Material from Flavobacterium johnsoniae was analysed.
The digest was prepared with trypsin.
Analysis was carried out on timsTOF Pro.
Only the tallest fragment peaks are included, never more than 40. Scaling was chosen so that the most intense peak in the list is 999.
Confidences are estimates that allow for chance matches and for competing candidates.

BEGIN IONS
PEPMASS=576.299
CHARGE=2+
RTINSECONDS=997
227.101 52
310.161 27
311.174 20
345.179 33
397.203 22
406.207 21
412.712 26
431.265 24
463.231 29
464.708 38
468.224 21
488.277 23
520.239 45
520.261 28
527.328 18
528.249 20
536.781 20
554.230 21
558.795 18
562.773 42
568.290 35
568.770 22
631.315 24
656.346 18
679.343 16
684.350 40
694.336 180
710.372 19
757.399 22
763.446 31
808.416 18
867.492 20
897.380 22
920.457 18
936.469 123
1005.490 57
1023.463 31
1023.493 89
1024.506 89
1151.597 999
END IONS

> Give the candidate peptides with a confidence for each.
KSELPEASYK [confident]

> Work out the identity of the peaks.
mz,ion
397.203,y3
694.336,y6
936.469,y8
1023.493,y9
345.179,b3
684.350,b6
1005.490,b9
412.712,b8-H2O^2

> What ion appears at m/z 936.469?
m/z: 936.469 | Ion: y8 | Description: the last 8 residues (ELPEASYK), charge 1+